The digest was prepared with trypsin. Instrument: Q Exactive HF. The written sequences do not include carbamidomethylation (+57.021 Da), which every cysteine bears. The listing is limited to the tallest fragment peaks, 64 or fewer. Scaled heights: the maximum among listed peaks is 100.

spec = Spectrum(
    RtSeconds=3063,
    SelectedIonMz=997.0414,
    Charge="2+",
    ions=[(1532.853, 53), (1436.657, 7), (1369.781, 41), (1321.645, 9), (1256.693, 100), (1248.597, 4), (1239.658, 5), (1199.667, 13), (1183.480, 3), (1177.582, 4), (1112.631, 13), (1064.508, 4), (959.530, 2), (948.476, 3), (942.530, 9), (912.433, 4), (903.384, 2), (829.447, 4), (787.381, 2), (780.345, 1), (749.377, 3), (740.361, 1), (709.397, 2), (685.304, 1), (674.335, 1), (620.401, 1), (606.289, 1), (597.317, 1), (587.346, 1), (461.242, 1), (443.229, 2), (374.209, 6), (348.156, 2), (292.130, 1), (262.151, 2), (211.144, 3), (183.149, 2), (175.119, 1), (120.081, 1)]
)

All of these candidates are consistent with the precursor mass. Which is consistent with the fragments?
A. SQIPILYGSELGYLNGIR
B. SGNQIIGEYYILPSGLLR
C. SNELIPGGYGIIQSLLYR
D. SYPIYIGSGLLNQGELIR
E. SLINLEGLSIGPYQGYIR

D fits best.

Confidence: confident
Ions assigned: y1 = 175.119, PI-CO internal = 183.149, PI internal = 211.144, b3 = 348.156, YPI internal = 374.209, b4-H2O = 443.229, b4 = 461.242, y5 = 587.346, b5-H2O = 606.289, y7 = 829.447, y8 = 942.530, y10 = 1112.631, y11 = 1199.667, y12-NH3 = 1239.658, y12 = 1256.693, y13 = 1369.781, y14 = 1532.853